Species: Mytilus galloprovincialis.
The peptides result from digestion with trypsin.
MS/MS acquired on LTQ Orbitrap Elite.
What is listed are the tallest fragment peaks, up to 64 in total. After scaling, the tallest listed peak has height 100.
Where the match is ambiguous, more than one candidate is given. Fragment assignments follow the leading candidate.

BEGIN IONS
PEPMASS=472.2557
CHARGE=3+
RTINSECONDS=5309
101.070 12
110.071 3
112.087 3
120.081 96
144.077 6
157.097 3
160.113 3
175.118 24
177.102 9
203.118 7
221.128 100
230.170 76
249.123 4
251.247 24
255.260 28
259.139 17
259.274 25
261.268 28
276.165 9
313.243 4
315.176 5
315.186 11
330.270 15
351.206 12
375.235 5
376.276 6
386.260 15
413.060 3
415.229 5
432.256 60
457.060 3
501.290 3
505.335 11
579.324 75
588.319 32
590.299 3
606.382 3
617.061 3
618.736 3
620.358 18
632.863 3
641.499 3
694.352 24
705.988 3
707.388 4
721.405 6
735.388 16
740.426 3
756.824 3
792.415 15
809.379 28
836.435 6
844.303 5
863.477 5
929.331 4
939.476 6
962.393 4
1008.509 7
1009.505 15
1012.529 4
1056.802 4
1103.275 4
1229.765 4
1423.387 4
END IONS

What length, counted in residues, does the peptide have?
The peptide is 10 residues long.

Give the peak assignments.
175.118 = y1 | 276.165 = y2 | 375.235 = y3 | 432.256 = y4 | 579.324 = y5 | 694.352 = y6 | 809.379 = y7 | 249.123 = b2 | 606.382 = b3 | 721.405 = b4 | 836.435 = b5 | 259.139 = y2-17 | 415.229 = y4-17 | 221.128 = a2 | 157.097 = int GV | 505.335 = int FK[TMT6plex] | 588.319 = int K[TMT6plex]DD | 620.358 = int FK[TMT6plex]D | 735.388 = int FK[TMT6plex]DD | 112.087 = R-17 immonium | 120.081 = F immonium | 230.170 = whole tag

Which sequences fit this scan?
TFK[TMT6plex]DDFGVTR
How sure: 99%
Lower-ranked matches: none close

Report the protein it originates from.
Major vault protein (MGAL_10B032723, A0A8B6C603), residues 286 to 295 (shared; other genes: 2).

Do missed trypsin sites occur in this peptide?
1, C-terminal to K3.